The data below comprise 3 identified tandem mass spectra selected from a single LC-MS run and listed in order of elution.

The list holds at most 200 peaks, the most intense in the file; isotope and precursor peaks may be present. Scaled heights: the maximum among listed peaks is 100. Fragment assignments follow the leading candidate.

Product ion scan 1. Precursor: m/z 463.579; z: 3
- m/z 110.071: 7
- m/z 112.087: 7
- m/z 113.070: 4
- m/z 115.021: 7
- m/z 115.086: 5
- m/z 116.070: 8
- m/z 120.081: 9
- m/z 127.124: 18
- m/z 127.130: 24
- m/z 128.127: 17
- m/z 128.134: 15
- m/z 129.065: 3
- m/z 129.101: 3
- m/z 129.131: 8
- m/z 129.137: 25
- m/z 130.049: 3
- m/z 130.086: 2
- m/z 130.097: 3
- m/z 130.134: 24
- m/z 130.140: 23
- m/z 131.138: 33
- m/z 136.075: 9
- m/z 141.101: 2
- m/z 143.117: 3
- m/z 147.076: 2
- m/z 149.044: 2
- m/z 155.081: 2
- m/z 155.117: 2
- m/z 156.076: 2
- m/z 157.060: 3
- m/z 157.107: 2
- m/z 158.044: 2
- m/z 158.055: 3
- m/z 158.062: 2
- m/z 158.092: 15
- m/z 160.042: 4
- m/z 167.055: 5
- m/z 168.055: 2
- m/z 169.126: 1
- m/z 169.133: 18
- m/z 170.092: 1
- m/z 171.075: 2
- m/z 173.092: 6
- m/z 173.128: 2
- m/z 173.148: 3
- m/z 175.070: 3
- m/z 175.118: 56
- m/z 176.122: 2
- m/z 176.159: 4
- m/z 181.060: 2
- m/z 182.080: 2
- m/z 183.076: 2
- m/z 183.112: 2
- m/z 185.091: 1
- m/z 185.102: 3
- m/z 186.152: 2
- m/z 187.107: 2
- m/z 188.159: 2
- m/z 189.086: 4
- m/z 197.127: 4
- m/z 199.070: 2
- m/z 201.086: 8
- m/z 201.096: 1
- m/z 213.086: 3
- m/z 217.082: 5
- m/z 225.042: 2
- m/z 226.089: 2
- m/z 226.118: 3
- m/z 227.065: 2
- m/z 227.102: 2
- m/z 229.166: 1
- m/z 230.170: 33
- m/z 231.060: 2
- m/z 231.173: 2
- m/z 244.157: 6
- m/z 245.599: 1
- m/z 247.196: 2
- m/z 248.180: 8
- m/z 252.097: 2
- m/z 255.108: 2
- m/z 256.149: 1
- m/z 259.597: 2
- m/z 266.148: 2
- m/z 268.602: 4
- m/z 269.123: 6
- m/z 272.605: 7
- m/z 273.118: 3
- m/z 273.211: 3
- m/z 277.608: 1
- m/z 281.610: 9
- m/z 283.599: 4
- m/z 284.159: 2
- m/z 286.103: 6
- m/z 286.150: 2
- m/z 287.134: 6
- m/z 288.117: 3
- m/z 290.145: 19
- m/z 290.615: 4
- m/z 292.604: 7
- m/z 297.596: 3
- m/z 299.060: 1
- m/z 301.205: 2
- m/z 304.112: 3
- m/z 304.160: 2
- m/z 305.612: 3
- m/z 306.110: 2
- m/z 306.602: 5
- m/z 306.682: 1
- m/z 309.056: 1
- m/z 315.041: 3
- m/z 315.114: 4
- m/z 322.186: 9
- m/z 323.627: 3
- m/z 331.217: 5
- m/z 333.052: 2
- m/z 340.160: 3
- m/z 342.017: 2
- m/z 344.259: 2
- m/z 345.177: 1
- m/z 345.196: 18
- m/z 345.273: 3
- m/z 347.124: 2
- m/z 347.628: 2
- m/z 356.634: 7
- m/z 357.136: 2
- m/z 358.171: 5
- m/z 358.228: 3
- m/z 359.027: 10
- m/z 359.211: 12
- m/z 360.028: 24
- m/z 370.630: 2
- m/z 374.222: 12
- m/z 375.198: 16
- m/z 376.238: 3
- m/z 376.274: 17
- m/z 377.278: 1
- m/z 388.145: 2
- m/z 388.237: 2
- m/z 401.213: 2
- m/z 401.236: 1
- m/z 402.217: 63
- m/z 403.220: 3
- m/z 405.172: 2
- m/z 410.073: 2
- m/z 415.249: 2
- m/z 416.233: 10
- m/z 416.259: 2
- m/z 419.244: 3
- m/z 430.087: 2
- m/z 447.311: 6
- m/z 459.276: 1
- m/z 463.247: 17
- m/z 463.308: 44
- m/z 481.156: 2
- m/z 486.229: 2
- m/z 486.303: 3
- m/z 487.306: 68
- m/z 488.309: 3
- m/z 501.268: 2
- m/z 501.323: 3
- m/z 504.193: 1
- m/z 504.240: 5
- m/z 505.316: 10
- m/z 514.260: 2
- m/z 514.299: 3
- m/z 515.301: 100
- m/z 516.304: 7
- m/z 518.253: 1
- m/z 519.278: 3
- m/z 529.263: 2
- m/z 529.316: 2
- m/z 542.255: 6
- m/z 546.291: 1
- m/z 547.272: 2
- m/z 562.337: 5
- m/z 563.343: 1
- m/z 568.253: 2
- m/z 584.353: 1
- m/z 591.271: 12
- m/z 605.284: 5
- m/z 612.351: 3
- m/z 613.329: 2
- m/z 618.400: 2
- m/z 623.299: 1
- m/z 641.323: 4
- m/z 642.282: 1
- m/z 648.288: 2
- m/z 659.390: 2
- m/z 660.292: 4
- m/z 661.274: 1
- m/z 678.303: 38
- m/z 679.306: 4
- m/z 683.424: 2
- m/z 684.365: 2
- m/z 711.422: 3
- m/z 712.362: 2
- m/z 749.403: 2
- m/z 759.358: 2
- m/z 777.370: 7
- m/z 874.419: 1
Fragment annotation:
y1 175.118
y2 304.160
y3 375.198
y4 504.240
y5 591.271
y6 678.303
y7 777.370
y8 874.419
b1 345.196
b2 402.217
b3 515.301
b4 612.351
b5 711.422
y1-H2O 157.107
y1-NH3 158.092
y2-H2O 286.150
y2-NH3 287.134
y3-NH3 358.171
y4-H2O 486.229
y6-H2O 660.292
y6-NH3 661.274
y7-H2O 759.358
y10-NH3²⁺ 514.260
a2 374.222
a3 487.306
a5 683.424
internal SS-CO 147.076
internal SS-H2O 157.060
internal PV-CO 169.133
internal EA-CO 173.092
internal SS 175.070
internal EA-H2O 183.076
internal VS 187.107
internal SE-CO 189.086
internal PV 197.127
internal SE-H2O 199.070
internal EA 201.086
internal SE 217.082
internal PVS-H2O 266.148
internal PVS 284.159
internal SSE-H2O 286.103
internal SEA 288.117
internal SSE 304.112
imm. R-NH3 112.087
whole tag 230.170
reporter ion 127.124
reporter ion 127.130
reporter ion 128.127
reporter ion 128.134
reporter ion 129.131
reporter ion 129.137
reporter ion 130.134
reporter ion 130.140
reporter ion 131.138
y1 isotope 176.122
whole tag isotope 231.173
b2 isotope 403.220
a3 isotope 488.309
b3 isotope 516.304
y6 isotope 679.306
Assignment: (tmt)-DGIPVSSEAER (confidence 99%)
Elemental formula: C55[13C]4H98N15[15N]O22
Explained intensity: 59%
Taxon: Homo sapiens
Measured neutral mass: 1387.715 Da

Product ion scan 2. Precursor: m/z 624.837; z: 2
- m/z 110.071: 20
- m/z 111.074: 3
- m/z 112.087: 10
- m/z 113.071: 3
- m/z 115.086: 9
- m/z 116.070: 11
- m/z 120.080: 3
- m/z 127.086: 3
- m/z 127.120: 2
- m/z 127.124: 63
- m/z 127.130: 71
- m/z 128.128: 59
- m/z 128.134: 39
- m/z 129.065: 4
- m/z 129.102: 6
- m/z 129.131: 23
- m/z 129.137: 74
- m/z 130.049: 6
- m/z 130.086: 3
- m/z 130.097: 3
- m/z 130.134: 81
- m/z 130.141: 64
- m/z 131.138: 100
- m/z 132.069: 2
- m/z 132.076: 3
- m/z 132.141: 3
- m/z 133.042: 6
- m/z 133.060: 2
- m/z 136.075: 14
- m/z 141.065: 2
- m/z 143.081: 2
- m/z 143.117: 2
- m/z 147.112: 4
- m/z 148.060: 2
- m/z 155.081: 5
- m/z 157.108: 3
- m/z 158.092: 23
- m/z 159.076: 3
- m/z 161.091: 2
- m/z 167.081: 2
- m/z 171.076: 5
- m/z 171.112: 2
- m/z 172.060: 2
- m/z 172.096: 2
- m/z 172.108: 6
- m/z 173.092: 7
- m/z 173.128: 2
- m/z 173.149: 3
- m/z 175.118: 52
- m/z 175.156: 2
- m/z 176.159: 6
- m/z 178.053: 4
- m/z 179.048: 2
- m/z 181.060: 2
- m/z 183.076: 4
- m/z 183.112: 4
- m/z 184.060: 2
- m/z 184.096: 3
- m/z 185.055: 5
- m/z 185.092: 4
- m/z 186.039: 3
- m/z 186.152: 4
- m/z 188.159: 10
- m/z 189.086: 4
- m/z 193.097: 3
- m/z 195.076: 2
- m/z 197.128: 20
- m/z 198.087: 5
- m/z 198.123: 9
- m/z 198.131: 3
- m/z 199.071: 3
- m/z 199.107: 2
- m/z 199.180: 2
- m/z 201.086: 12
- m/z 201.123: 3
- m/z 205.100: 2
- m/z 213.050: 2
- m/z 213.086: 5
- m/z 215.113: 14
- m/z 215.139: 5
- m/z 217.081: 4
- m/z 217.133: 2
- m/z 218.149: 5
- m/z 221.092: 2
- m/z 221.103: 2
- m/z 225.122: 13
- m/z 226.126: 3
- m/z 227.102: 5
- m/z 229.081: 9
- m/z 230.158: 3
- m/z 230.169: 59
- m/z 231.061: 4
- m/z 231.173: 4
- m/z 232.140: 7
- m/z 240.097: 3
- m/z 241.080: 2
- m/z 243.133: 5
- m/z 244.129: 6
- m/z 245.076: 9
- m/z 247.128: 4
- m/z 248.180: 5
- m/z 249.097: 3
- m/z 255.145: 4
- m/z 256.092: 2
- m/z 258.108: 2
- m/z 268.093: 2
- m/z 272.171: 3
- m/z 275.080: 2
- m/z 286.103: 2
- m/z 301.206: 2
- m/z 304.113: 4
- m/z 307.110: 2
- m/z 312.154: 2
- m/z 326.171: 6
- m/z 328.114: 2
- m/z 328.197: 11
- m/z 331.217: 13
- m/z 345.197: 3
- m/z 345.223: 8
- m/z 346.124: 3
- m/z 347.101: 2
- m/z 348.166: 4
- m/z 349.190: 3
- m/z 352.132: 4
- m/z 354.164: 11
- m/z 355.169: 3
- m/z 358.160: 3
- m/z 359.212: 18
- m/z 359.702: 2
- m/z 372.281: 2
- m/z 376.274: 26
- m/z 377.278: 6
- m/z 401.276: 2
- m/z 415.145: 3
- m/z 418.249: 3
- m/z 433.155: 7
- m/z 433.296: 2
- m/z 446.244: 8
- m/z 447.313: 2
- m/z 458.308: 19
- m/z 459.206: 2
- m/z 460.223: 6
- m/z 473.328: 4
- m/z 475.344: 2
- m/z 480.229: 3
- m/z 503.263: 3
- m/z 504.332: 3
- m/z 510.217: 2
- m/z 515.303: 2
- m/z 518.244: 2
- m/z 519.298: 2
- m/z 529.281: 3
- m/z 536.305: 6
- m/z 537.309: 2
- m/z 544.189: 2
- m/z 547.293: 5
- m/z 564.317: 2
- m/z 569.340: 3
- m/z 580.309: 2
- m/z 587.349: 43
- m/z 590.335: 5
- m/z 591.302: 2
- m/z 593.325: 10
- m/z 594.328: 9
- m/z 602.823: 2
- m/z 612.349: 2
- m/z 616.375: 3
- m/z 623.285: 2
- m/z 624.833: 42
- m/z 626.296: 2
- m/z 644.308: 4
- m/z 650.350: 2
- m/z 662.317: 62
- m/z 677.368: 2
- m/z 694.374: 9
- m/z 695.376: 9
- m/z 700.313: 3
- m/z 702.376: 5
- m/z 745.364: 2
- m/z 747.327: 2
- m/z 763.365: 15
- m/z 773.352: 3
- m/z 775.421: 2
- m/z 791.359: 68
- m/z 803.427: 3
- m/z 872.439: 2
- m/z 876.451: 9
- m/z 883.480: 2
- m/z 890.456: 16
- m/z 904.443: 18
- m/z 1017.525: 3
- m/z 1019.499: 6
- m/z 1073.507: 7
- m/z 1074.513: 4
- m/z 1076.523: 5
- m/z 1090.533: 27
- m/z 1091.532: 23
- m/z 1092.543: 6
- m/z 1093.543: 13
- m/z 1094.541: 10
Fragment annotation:
y1 175.118
y2 232.140
y3 345.223
y4 458.308
y5 587.349
y6 702.376
y7 803.427
y8 890.456
b1 359.212
b2 446.244
b3 547.293
b4 662.317
b5 791.359
b6 904.443
b7 1017.525
y1-H2O 157.108
y1-NH3 158.092
y2-NH3 215.113
y3-NH3 328.197
y5-H2O 569.340
y8-H2O 872.439
b3-H2O 529.281
b4-H2O 644.308
b5-H2O 773.352
a1 331.217
a2 418.249
a3 519.298
a5 763.365
a6 876.451
p²⁺ 624.833
internal LG-CO 143.117
internal ST-CO 161.091
internal ST-H2O 171.076
internal LG 171.112
internal ST 189.086
internal TD-H2O 199.071
internal EI-CO 215.139
internal TD 217.081
internal EI-H2O 225.122
internal EI 243.133
internal DE 245.076
internal STD-H2O 286.103
internal STD 304.113
internal TDE-H2O 328.114
internal TDE 346.124
internal DEI 358.160
internal STDE 433.155
internal TDEI 459.206
imm. R-NH3 112.087
whole tag 230.169
reporter ion 127.120
reporter ion 127.124
reporter ion 127.130
reporter ion 128.128
reporter ion 128.134
reporter ion 129.131
reporter ion 129.137
reporter ion 130.134
reporter ion 130.141
reporter ion 131.138
reporter ion isotope 132.141
internal EI-H2O isotope 226.126
whole tag isotope 231.173
Assignment: (tmt)-ESTDEILGR (confidence 99%)
Elemental formula: C49[13C]4H90N13[15N]O20
Explained intensity: 66%
Taxon: Homo sapiens
Measured neutral mass: 1247.659 Da

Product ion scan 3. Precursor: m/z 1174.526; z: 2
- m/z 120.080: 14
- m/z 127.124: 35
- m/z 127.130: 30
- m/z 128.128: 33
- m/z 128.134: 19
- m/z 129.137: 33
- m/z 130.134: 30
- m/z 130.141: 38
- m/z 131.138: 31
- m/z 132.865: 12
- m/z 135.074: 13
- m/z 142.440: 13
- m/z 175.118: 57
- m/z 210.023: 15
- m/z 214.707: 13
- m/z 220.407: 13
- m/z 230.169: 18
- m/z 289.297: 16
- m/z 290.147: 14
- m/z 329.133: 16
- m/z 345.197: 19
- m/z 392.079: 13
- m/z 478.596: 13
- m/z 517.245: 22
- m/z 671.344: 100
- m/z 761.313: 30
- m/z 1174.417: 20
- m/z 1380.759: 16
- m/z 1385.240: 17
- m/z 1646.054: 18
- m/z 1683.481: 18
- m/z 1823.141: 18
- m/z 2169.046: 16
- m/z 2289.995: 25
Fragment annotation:
y1 175.118
y6 671.344
b1 345.197
b3 517.245
b5 761.313
whole tag 230.169
reporter ion 127.124
reporter ion 127.130
reporter ion 128.128
reporter ion 128.134
reporter ion 129.137
reporter ion 130.134
reporter ion 130.141
reporter ion 131.138
Assignment: (tmt)-DGDEDSWQALSEDPAAQER (confidence 90%)
Elemental formula: C94[13C]4H147N26[15N]O40
Explained intensity: 61%
Taxon: Homo sapiens
Measured neutral mass: 2347.037 Da

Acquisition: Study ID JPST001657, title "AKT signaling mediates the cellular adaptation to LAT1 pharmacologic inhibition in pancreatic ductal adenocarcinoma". Organism of origin: Homo sapiens. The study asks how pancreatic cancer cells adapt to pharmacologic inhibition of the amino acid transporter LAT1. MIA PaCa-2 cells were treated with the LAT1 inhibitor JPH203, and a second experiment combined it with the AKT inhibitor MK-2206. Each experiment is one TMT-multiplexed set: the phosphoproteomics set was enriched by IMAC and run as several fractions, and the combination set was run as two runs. Recorded for this sample: strain: MIA PaCa-2; material: cells. enzyme=trypsin. The experiment used Q Exactive as its mass spectrometer.